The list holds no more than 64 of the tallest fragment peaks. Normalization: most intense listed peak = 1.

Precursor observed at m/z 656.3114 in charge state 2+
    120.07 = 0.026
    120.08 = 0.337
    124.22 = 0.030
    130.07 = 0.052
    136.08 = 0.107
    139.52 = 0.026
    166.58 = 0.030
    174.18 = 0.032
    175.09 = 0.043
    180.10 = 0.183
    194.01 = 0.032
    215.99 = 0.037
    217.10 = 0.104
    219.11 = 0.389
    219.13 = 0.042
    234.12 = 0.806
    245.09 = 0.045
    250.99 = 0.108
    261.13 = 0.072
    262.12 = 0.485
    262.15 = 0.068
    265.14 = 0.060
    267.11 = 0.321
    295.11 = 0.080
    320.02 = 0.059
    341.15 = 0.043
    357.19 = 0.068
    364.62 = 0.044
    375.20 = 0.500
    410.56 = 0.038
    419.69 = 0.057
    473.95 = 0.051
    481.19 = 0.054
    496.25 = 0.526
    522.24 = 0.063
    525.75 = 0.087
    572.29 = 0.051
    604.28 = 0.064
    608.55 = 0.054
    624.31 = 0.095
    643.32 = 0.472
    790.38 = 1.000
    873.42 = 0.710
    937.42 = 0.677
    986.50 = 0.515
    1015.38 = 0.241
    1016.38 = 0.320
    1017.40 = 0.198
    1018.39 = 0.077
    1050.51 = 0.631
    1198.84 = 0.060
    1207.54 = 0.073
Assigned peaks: 120.08 immonium F, 234.12 a2, 245.09 b2-NH3, 261.13 internal-LM[Oxidation], 262.12 b2, 262.15 y2, 267.11 internal-M[Oxidation]F-CO, 295.11 internal-M[Oxidation]F, 357.19 b3-H2O, 375.20 b3, 496.25 y4, 522.24 b4, 525.75 y8 2+, 624.31 precursor-CH4SO 2+, 643.32 y5, 790.38 y6, 873.42 y7-CH4SO, 937.42 y7, 986.50 y8-CH4SO, 1050.51 y8
Rank 1: NFLM[Oxidation]FFSFSR
Reliability: confident
Other candidates: -
Share of listed intensity explained: 73%; Protein's organism: Homo sapiens; Order taken from the database: N1-F2, S7-F8, S9-R10

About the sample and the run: The sample was sourced from Homo sapiens. Protein digestion was performed with trypsin. Fragmentation by HCD.